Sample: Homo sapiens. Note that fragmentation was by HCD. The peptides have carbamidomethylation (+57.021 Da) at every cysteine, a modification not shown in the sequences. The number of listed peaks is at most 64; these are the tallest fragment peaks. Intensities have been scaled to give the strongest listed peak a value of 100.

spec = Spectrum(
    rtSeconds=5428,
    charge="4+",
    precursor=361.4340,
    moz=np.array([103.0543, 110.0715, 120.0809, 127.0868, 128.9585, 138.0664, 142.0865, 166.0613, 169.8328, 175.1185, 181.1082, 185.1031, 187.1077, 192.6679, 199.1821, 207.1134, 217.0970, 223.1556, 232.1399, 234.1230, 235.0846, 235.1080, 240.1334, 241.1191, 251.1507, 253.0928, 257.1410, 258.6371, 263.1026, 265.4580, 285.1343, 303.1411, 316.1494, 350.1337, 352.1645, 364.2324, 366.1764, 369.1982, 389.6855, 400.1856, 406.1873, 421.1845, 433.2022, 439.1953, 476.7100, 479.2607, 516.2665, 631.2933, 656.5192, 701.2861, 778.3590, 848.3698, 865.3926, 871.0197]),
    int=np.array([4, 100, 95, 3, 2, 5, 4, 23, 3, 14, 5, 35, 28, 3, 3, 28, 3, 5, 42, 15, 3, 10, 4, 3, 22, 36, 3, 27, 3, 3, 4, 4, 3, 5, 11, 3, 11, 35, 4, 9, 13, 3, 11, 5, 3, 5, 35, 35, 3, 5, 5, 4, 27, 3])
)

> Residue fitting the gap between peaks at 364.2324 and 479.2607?
Subtraction gives 115.0283, which matches the residue mass of aspartate (D) (115.0269).

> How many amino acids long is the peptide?
Residue count: 12.

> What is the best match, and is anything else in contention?
LIHDVSFDFHGR
Certainty: secure, 99%
Also possible: -

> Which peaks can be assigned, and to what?
Imm-H = 110.07 | Imm-F = 120.08 | y2+ = 232.14 | internal-HD = 253.09 | y5+ = 631.29 | y3+ = 369.20 | y3++ = 185.10 | y4+ = 516.27 | internal-VS = 187.11 | internal-SF-CO = 207.11 | y7+ = 865.39 | y4++ = 258.64 | internal-IH = 251.15 | y1+ = 175.12 | y10+++ = 406.19 | internal-IHD = 366.18 | y7++ = 433.20 | internal-SF = 235.11 | b4+ = 479.26 | internal-HDVS = 439.20 | y6+ = 778.36 | internal-IH-CO = 223.16 | internal-SFD = 350.13 | internal-FH = 285.13 | y7-NH3+ = 848.37 | b4++ = 240.13 | y6++ = 389.69 | internal-FH-CO = 257.14 | y5++ = 316.15 | b3+ = 364.23 | internal-FD = 263.10 | a2+ = 199.18 | internal-SF-H2O = 217.10

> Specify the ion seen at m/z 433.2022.
At m/z 433.2022 the ion is y7++, which denotes the last 7 residues (SFDFHGR), charge 2+.